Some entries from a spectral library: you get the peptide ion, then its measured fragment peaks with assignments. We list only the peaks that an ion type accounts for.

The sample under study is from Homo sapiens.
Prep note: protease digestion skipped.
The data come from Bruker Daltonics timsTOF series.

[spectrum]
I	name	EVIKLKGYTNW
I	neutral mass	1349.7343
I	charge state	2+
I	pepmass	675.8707
M/Z, I(rel), assignment
302.109, 3, y2-NH3
319.136, 2, y2
342.199, 2, b3
403.152, 4, y3-NH3
470.292, 2, b4
483.359, 2, internal IKLK
564.821, 2, b10-H2O^2
583.368, 10, b5
623.243, 3, y5-NH3
711.465, 5, b6
750.477, 3, b7-H2O
768.358, 15, y6
864.424, 4, y7-NH3
881.441, 16, y7
903.549, 2, a8
913.546, 4, b8-H2O
931.548, 7, b8
992.517, 5, y8-NH3
993.533, 2, y8-NH3 13C
1009.542, 30, y8
1014.599, 3, b9-H2O
1032.605, 11, b9
1105.602, 7, y9-NH3
1122.621, 18, y9
1128.629, 4, b10-H2O
1146.637, 17, b10
1350.732, 100, p
Match confidence: secure

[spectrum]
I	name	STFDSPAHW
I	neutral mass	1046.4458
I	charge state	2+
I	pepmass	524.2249
M/Z, I(rel), assignment
306.152, 4, internal PAH
342.152, 17, y2
393.182, 8, internal SPAH
421.182, 3, y7-H2O^2
451.182, 6, b4
510.242, 40, y4
515.225, 5, p-H2O^2
520.198, 4, b5-H2O
579.263, 8, y5-H2O
597.273, 63, y5
635.263, 9, b6
694.292, 14, y6-H2O
712.300, 95, y6
841.353, 9, y7-H2O
859.368, 100, y7
960.413, 6, y8
Match confidence: secure

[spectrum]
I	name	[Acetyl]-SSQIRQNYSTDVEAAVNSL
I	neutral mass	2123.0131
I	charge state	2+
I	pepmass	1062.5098
M/Z, I(rel), assignment
333.172, 7, y3
415.219, 8, y4-NH3
432.243, 10, y4
458.220, 4, b4
486.253, 7, y5-NH3
574.314, 8, y6
614.324, 11, b5
703.356, 13, y7
742.385, 6, b6
775.857, 8, b13^2
802.369, 11, b14-H2O^2
1019.487, 17, b8
1053.498, 30, p-H2O^2
1088.520, 9, b9-H2O
1106.503, 17, b9
1207.570, 23, b10
1322.599, 22, b11
1421.677, 38, b12
1533.628, 8, b13-NH3
1550.685, 10, b13
1621.727, 100, b14
1692.752, 65, b15
1791.842, 32, b16
1992.912, 63, b18
Match confidence: secure